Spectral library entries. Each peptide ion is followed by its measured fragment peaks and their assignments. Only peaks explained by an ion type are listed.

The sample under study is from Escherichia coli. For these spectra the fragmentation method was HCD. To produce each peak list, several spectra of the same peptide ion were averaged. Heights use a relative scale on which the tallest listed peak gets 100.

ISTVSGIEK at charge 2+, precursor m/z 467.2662
147.113 100 y1
129.103 97 y1-18
533.294 91 y5
258.145 84 y2-18
173.129 79 a2
820.443 63 y8
201.124 59 b2
130.087 56 y1-17
276.156 54 y2
446.262 43 y4
733.410 35 y7
632.363 35 y6
308.172 28 y6-17^2
183.113 25 b2-18
102.055 24 E immonium
389.237 19 y3
284.162 15 b3-18
345.179 15 int(TVSG)
387.186 14 int(SGIE)
Reliability: 0.99

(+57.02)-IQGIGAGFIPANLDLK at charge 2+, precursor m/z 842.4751
143.118 100 a1
299.171 40 b2
1215.672 27 y12
511.251 18 int(PANLD)
1385.778 18 y14
1087.614 17 y10
883.524 10 y8
441.282 10 a4
469.277 10 b4
129.102 10 y1-18
526.298 8 b5
271.176 8 a2
1158.651 6 y11
602.350 6 y5
283.140 6 int(PAN)
624.334 6 int(PANLDL)
260.197 6 y2
753.415 5 y7-17
339.166 5 b3-17
375.223 5 y3
120.081 5 F immonium
396.223 5 int(IPAN)
147.113 5 y1
654.357 4 b7
1030.592 4 y9
488.308 3 y4
1328.752 3 y13
282.145 3 b2-17
597.336 3 b6
343.161 3 int(NLD)
773.431 3 a8
1496.811 3 y15-17
752.429 3 y7-18
509.271 3 b5-17
130.086 2 y1-17
801.424 2 b8
580.310 2 b6-17
333.155 2 int(GAGF)
637.331 2 b7-17
242.186 2 y2-18
169.097 2 int(PA)
673.388 1 y6
242.150 1 int(IGA)
452.250 1 b4-17
171.113 1 b1
Reliability: 0.99

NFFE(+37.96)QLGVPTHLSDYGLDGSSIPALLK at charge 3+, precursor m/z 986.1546
234.124 100 a2
147.113 64 y1
120.081 61 F immonium
541.373 50 y5
260.198 46 y2
262.120 39 b2
812.362 36 b14^2
1036.963 36 b18^2 M+1
130.087 35 y1-17
129.103 34 y1-18
1143.497 33 b21-17^2
409.187 29 b3
1036.459 21 b18^2
1143.002 21 b21-18^2
1152.514 17 b21^2 M+1
373.280 15 y3
110.071 12 H immonium
803.864 11 b14-17^2
1065.484 8 b19^2 M+1
1064.967 8 b19^2
803.360 8 b14-18^2
1152.010 8 b21^2
1099.498 7 b20-18^2
136.076 7 Y immonium
1108.485 7 b20^2
410.196 7 b3 M+1
392.163 7 b3-17
101.071 6 Q immonium
1027.460 6 b18-18^2
1199.550 6 b22-18^2
444.319 5 y4
Reliability: 0.99

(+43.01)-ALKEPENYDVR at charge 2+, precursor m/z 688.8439
892.416 100 y7
274.187 65 y2
1021.458 35 y8
175.119 19 y1
242.186 15 int(LK)
485.272 12 b4
1149.552 11 y9
228.134 9 b2
240.135 9 int(KE-18)
371.227 9 int(LKE)
1003.441 8 y8-18
467.262 7 b4-18
136.076 6 Y immonium
468.247 4 b4-17
666.321 4 y5
619.233 3 int(PENYD)
102.055 3 E immonium
446.712 3 y7^2
339.201 3 b3-17
158.092 2 y1-17
795.370 2 y6
115.050 2 b1
244.092 2 int(EN)
356.231 2 b3
258.144 2 int(KE)
200.139 2 a2
631.819 2 y10^2
Reliability: 0.99

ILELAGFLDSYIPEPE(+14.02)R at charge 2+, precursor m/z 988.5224
641.325 100 y5
1436.705 59 y12
356.218 47 b3
227.175 47 b2
1004.505 42 y8
1119.533 39 y9
199.180 39 a2
1232.616 38 y10
1507.745 34 y13
415.230 28 y3
1379.679 18 y11
427.255 17 int(LELA)
175.119 17 y1
754.412 17 y6
242.150 16 int(LAG)
398.204 12 y3-17
917.470 11 y7
136.076 11 Y immonium
624.299 10 y5-17
314.172 10 int(ELA)
1620.820 9 y14
276.135 9 int(AGF)
185.129 9 int(LA)
205.098 7 int(GF)
371.192 7 int(ELAG)
469.301 6 b4
544.272 5 y4
301.150 5 y2-17
Reliability: 0.95